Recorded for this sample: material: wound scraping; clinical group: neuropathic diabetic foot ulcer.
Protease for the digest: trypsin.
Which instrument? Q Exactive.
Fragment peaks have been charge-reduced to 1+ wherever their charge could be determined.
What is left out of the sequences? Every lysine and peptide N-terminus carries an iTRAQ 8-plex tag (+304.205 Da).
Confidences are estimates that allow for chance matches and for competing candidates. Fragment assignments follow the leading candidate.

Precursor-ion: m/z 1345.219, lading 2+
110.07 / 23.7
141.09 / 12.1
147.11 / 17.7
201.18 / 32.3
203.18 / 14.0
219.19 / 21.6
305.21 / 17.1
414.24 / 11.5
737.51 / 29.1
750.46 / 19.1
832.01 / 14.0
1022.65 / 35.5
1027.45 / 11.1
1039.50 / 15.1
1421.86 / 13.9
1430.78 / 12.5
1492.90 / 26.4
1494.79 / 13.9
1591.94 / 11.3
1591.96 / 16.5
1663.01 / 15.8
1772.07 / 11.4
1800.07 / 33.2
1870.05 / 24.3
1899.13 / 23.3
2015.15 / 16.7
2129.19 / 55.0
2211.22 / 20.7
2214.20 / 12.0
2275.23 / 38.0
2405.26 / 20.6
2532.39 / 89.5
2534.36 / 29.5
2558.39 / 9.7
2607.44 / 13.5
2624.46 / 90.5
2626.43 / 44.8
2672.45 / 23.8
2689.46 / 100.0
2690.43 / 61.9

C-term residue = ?
The residue is leucine or isoleucine (L/I).

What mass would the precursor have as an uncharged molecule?
In daltons, 2688.423, from (m/z − 1.00728) × 2.

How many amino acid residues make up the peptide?
Residue count: 20.

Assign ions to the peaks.
414.24 y4; 1027.45 y9; 737.51 b1 +K; 1022.65 b4 +VAD; 1421.86 b8; 1492.90 b9 +A; 1591.96 b10 +V; 1663.01 b11 +A; 832.01 b11++; 1800.07 b12 +H; 1899.13 b13 +V; 2129.19 b15 +DD; 1772.07 a12; 2689.46 parent; 110.07 Imm-H; 305.21 tag ion

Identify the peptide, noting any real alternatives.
{"KVADALTNAVAHVDDM[Oxidation]PNAL": 0.99}

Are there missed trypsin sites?
Yes; the enzyme missed 1, after K1.

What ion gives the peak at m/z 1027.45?
m/z 1027.45 represents y9, namely the last 9 residues (HVDDMPNAL), charge 1+.

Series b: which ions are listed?
b1, b4, b8, b9, b10, b11, b12, b13 and b15.